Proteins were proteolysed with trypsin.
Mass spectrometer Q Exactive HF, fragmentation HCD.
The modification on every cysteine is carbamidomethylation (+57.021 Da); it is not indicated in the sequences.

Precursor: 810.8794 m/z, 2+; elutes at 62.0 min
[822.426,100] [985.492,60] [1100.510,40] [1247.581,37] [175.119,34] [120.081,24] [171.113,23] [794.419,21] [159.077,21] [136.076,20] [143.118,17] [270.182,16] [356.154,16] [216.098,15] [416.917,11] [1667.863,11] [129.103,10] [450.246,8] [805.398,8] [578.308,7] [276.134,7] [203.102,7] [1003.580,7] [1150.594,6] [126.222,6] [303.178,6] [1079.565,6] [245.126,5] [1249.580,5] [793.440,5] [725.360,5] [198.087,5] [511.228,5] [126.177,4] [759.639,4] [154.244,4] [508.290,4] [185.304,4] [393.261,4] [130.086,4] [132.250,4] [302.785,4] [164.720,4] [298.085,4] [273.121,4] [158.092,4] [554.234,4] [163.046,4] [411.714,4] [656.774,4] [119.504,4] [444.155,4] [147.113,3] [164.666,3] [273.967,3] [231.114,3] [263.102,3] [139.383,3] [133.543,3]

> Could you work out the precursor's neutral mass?
The value is 1619.744 Da, the product of (m/z − 1.00728) and 2.

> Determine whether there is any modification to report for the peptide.
No, none.

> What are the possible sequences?
TGSQFDYPFQFQR
How sure: secure, 99%

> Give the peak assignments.
120.08 is F immonium; 136.08 is Y immonium; 158.09 is y1-NH3+; 159.08 is b2+; 175.12 is y1+; 198.09 is SQ-H2O internal; 216.10 is SQ internal; 245.13 is PF internal; 263.10 is FD internal; 273.12 is GSQ internal; 276.13 is QF internal; 303.18 is y2+; 356.15 is b4-H2O+; 411.71 is y6++; 450.25 is y3+; 578.31 is y4+; 805.40 is y6-NH3+; 822.43 is y6+; 985.49 is y7+; 1100.51 is y8+; 1247.58 is y9+

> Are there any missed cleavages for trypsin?
There are none.

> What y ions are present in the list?
y1, y2, y3, y4, y6, y7, y8 and y9.

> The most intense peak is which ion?
The peak at m/z 822.426 is assigned to y6+, which represents the last 6 residues (PFQFQR), charge 1+.

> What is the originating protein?
Mucin-5AC (Dmel\CG15080, A1ZBD8), residues 85 to 97.